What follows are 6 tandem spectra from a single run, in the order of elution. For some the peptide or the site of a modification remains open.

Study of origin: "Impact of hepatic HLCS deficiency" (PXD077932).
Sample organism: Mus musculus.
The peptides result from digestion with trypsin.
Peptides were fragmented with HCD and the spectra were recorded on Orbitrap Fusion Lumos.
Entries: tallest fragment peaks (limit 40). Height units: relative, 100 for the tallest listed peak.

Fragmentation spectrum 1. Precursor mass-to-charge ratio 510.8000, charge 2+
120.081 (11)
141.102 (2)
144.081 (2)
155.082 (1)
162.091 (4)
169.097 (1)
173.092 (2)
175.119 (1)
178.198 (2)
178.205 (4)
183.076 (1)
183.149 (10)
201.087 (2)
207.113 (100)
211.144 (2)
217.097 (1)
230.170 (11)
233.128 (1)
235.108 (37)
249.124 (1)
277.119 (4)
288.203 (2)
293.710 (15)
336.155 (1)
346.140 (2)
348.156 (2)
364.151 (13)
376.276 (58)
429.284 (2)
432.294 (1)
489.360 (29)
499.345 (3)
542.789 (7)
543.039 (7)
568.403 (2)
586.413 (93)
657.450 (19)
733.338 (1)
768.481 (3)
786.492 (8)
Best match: SFEAPIK[+229.1629] 99%
Cleavages seen: 5 of 6
Peak labels: y1 = 376.276; y2 = 489.360; y3 = 586.413; y4 = 657.450; y5 = 786.492; b2 = 235.108; b3 = 364.151; y3-H2O = 568.403; y5-H2O = 768.481; b2-H2O = 217.097; b3-H2O = 346.140; a2 = 207.113; a3 = 336.155; AP-CO internal = 141.102; AP internal = 169.097; EA-CO internal = 173.092; EA-H2O internal = 183.076; PI-CO internal = 183.149; EA internal = 201.087; PI internal = 211.144; FE-CO internal = 249.124; FE internal = 277.119; FEA internal = 348.156; immonium F = 120.081; cleaved tag = 230.170

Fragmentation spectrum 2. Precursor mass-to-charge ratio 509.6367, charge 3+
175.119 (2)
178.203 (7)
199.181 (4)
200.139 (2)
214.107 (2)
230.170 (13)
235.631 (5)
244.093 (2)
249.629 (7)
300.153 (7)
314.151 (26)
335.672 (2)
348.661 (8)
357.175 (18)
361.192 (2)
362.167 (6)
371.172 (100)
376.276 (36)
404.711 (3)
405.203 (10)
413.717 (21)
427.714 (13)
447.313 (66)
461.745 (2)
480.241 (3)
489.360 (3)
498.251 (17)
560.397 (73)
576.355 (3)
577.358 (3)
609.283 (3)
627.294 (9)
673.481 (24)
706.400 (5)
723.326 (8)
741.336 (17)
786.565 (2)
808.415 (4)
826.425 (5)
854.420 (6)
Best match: [+229.1629]-DH[+15.9949]ENIIIAK[+229.1629] 55%; none of these 45%
Peak labels: y1 = 376.276; y2 = 447.313; y3 = 560.397; y4 = 673.481; y5 = 786.565; b2 = 498.251; b2++ = 249.629; b3 = 627.294; b3++ = 314.151; b4 = 741.336; b4++ = 371.172; b5 = 854.420; b5++ = 427.714; b2-H2O = 480.241; b3-H2O = 609.283; b4-H2O = 723.326; b4-H2O++ = 362.167; a5 = 826.425; EN internal = 244.093; ENI internal = 357.175; cleaved tag = 230.170

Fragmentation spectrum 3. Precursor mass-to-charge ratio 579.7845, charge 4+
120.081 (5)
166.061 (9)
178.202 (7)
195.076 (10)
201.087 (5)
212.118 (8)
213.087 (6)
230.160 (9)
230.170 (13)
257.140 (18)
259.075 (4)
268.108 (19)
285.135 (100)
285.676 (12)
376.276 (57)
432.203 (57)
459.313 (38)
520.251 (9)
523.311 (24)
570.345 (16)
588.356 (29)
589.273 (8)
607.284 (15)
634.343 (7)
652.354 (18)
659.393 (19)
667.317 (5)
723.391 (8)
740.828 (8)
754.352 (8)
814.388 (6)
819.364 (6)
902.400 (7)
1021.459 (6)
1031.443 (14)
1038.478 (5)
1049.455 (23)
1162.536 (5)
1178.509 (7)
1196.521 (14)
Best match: FHFPGDIHSPDTELAEM[+15.9949]K[+229.1629] 99%
Cleavages seen: 9 of 17
From protein: Solute carrier organic anion transporter family member 1A1 (Slco1a1, Q9QXZ6)
Peak labels: y1 = 376.276; y2 = 523.311; y3 = 652.354; y4 = 723.391; b2 = 285.135; b3 = 432.203; b7 = 814.388; b9 = 1038.478; b13++ = 740.828; y2-CH4SO = 459.313; y3-CH4SO = 588.356; y3-H2O = 634.343; y4-CH4SO = 659.393; a2 = 257.140; AE internal = 201.087; PD internal = 213.087; PGDIH internal = 520.251; PGDIHS internal = 607.284; immonium F = 120.081; cleaved tag = 230.170

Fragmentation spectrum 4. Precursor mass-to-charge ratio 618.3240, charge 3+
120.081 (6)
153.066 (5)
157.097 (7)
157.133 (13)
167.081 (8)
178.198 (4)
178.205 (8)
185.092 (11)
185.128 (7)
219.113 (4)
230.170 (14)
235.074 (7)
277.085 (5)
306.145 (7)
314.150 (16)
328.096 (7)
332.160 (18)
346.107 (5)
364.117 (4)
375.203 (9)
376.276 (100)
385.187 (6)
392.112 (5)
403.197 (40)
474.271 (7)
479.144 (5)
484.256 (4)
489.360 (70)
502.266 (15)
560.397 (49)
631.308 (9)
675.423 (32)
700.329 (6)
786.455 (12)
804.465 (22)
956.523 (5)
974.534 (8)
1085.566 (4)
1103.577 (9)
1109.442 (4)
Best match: IAPSFAVESM[+15.9949]EDALK[+229.1629] 85%; none of these 15%
Cleavages seen: 6 of 14
From protein: Carbamoyl-phosphate synthase [ammonia], mitochondrial (Cps1, Q8C196)
Peak labels: y1 = 376.276; y2 = 489.360; y3 = 560.397; y4 = 675.423; y5 = 804.465; b2 = 185.128; y5-H2O = 786.455; y7-CH4SO = 974.534; y8-CH4SO = 1103.577; a2 = 157.133; PS-CO internal = 157.097; PS-H2O internal = 167.081; PS internal = 185.092; FA internal = 219.113; SM[+15.9949] internal = 235.074; M[+15.9949]E internal = 277.085; SFA internal = 306.145; PSF-H2O internal = 314.150; PSF internal = 332.160; ESM[+15.9949]-H2O internal = 346.107; ESM[+15.9949] internal = 364.117; M[+15.9949]ED internal = 392.112; APSF internal = 403.197; SM[+15.9949]ED internal = 479.144; PSFAV internal = 502.266; PSFAVE internal = 631.308; immonium F = 120.081; cleaved tag = 230.170

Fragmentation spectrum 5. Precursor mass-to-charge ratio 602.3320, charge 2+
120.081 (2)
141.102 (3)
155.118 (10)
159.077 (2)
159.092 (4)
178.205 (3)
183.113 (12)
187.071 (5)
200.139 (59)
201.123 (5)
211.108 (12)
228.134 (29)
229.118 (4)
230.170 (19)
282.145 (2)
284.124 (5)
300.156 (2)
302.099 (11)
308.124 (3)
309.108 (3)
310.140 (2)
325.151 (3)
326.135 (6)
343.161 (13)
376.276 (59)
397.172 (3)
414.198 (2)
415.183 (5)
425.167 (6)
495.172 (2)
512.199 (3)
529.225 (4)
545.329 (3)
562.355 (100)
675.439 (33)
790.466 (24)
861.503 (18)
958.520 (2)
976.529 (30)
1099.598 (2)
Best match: NLDADIWK[+229.1629] 99%
Cleavages seen: 6 of 7
From protein: E3 ubiquitin-protein ligase UBR4 (Ubr4, A2AN08)
Peak labels: y1 = 376.276; y2 = 562.355; y3 = 675.439; y4 = 790.466; y5 = 861.503; y6 = 976.529; b2 = 228.134; b3 = 343.161; b4 = 414.198; b5 = 529.225; y2-NH3 = 545.329; y6-H2O = 958.520; b2-NH3 = 211.108; b3-H2O = 325.151; b3-NH3 = 326.135; b4-NH3 = 397.172; b5-NH3 = 512.199; a2 = 200.139; DA-CO internal = 159.077; DA internal = 187.071; LD-CO internal = 201.123; LD internal = 229.118; LDA internal = 300.156; DAD internal = 302.099; LDAD internal = 415.183; immonium W = 159.092; cleaved tag = 230.170

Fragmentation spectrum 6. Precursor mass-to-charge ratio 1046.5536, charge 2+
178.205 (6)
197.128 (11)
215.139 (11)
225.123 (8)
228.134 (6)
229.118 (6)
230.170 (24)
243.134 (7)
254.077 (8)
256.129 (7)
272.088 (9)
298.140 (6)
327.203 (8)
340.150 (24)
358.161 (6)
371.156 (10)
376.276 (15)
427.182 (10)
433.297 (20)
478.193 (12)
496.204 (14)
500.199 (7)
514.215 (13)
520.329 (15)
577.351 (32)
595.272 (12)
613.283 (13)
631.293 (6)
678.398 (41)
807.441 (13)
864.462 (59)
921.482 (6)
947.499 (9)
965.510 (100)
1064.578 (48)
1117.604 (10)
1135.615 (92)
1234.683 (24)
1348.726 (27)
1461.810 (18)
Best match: EIDSSVLNVAVTGETGSGK[+229.1629] 99%
Cleavages seen: 15 of 18
From protein: Interferon-inducible GTPase 1 (Iigp1, Q9QZ85)
Peak labels: y1 = 376.276; y2 = 433.297; y3 = 520.329; y4 = 577.351; y5 = 678.398; y6 = 807.441; y7 = 864.462; y8 = 965.510; y9 = 1064.578; y10 = 1135.615; y11 = 1234.683; y12 = 1348.726; y13 = 1461.810; b2 = 243.134; b3 = 358.161; b6 = 631.293; y8-H2O = 947.499; y10-H2O = 1117.604; b2-H2O = 225.123; b3-H2O = 340.150; b4-H2O = 427.182; b5-H2O = 514.215; b6-H2O = 613.283; a2 = 215.139; LN internal = 228.134; ID internal = 229.118; VLN internal = 327.203; cleaved tag = 230.170